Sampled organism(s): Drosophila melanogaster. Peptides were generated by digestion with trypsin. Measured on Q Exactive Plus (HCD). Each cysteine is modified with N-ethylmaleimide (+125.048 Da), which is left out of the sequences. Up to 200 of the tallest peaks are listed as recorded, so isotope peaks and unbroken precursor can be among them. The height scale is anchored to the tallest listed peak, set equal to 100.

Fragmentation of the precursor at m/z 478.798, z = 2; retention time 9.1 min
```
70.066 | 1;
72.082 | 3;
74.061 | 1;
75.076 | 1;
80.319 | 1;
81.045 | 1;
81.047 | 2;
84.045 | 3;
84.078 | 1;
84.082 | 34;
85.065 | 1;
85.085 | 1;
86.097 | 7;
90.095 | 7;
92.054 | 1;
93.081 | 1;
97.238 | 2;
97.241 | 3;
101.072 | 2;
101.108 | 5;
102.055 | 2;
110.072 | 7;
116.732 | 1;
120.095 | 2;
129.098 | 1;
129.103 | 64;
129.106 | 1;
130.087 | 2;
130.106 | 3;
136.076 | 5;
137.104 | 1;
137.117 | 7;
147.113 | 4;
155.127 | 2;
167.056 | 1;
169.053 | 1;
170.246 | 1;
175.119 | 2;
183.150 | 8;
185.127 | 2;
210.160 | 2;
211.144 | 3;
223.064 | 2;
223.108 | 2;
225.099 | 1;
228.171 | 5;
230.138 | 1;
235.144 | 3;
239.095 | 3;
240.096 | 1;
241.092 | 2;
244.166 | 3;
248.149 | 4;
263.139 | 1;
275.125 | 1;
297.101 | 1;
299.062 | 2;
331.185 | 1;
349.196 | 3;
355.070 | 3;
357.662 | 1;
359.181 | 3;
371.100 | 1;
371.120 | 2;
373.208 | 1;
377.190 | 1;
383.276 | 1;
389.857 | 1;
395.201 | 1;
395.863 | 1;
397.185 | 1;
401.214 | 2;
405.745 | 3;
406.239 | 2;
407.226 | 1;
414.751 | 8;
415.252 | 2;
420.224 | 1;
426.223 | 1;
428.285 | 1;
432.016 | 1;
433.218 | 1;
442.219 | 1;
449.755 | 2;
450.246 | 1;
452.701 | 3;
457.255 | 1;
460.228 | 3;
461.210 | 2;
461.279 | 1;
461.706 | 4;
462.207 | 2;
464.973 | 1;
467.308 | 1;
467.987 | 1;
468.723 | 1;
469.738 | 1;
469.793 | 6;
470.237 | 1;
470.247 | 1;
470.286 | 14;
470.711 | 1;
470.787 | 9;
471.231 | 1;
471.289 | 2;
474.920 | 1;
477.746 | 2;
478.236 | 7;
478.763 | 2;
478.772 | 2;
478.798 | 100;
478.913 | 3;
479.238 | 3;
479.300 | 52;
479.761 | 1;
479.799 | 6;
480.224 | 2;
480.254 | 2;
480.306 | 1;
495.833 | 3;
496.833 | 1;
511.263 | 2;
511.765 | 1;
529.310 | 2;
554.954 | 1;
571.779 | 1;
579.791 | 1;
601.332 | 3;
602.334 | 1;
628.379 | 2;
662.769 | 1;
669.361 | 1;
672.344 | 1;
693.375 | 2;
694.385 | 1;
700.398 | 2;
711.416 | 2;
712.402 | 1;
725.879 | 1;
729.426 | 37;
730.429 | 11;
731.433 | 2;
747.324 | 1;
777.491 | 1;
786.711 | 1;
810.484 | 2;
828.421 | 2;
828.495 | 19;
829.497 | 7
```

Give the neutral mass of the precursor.
A neutral mass of 955.581 Da follows from (m/z − 1.00728) × 2.

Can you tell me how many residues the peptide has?
It contains 8 residues.

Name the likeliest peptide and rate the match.
KVTVRPEK, probability 99%

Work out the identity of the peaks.
imm(P) 70.066
imm(V) 72.082
imm(T) 74.061
imm(E-H2O) 84.045
imm(K-NH3) 84.082
imm(K-NH3)+i 85.085
a1 101.108
imm(E) 102.055
y1-H2O 129.103
y1-NH3 130.087
y1-H2O+i 130.106
y1 147.113
b2-H2O 210.160
b2-NH3 211.144
b2 228.171
y3 373.208
b7^2 405.745
y7-NH3^2 406.239
y7^2 414.751
y7^2+i 415.252
b4 428.285
precursor-H2O^2 469.793
precursor-NH3^2 470.286
precursor-NH3^2+i 470.787
precursor-NH3^2+2i 471.289
precursor^2 478.798
precursor^2+i 479.300
precursor^2+2i 479.799
y4 529.310
y5 628.379
y6-H2O 711.416
y6-NH3 712.402
y6 729.426
y6+i 730.429
y6+2i 731.433
b7 810.484
y7 828.495
y7+i 829.497